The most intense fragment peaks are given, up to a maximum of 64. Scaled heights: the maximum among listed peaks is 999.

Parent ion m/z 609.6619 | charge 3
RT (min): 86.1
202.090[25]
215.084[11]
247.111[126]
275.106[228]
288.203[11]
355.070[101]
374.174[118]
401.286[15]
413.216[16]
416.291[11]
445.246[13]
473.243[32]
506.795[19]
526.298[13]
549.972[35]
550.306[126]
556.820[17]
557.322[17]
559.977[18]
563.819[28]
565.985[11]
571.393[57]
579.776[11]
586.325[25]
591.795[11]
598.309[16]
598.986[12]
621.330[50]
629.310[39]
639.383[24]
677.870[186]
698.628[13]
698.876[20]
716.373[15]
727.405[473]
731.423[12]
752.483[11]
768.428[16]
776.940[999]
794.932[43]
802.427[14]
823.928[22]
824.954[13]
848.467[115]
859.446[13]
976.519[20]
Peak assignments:
413.216,y3 +HEK
526.298,y4 +I
639.383,y5 +L
506.795,y8^2 +PYI
563.819,y9^2 +N
621.330,y10^2 +D
677.870,y11^2 +L
848.467,y14^2 +EVI
565.985,y14^3
473.243,b4
586.325,b5 +L
445.246,a4
Peptide: MEVILDNPYILIHEK 80%; or MEIVLDNPYILIHEK 15%
Neutral mass: 1825.964 Da

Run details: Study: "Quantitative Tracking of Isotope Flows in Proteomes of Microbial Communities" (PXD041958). Sample details: organism: acid mine drainage microbial community; material: biofilm; time: time point 0; setting: laboratory bioreactor, 40 °C, aerobic. Digested with trypsin. Fragmentation by CID; spectra measured on LTQ Orbitrap Velos.